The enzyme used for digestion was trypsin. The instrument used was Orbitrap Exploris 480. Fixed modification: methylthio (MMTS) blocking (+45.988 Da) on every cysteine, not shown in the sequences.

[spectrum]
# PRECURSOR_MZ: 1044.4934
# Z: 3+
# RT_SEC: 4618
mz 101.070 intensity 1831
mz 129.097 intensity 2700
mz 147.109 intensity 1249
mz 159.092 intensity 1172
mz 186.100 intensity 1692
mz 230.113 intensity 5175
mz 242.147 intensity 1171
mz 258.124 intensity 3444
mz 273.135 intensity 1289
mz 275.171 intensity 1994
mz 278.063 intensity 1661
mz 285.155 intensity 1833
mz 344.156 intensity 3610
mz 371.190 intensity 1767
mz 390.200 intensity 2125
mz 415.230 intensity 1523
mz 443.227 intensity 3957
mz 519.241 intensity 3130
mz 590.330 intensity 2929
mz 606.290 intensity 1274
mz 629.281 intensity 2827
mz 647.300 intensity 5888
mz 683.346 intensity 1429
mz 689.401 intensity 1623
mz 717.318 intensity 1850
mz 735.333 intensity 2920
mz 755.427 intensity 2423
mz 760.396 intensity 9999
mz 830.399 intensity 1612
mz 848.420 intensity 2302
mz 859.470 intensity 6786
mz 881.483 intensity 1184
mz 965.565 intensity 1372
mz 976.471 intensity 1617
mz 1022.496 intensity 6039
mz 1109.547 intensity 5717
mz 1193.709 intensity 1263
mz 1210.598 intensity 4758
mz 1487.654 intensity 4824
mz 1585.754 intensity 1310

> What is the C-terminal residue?
K (lysine).

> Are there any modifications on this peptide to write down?
No reportable modification.

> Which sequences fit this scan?
1) TQNVYELQEVGVQGVCQTSYVIQEDQK - very strong, 99%

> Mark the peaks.
101.070 is imm(Q); 230.113 is b2; 275.171 is y2; 278.063 is internal CQ; 285.155 is internal GVQ; 344.156 is b3; 371.190 is internal ELQ; 390.200 is y3; 415.230 is a4; 443.227 is b4; 519.241 is y4; 606.290 is b5; 629.281 is y5-H2O; 647.300 is y5; 717.318 is b6-H2O; 735.333 is b6; 760.396 is y6; 830.399 is b7-H2O; 848.420 is b7; 976.471 is b8; 1109.547 is y9; 1210.598 is y10; 1487.654 is y12

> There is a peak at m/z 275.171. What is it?
m/z 275.171 is due to y2, that is, the last 2 residues (QK), charge 1+.

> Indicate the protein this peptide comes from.
Vitellogenin (EOD39_12989, A0A662YPP2, Acipenser ruthenus), residues 143 to 169.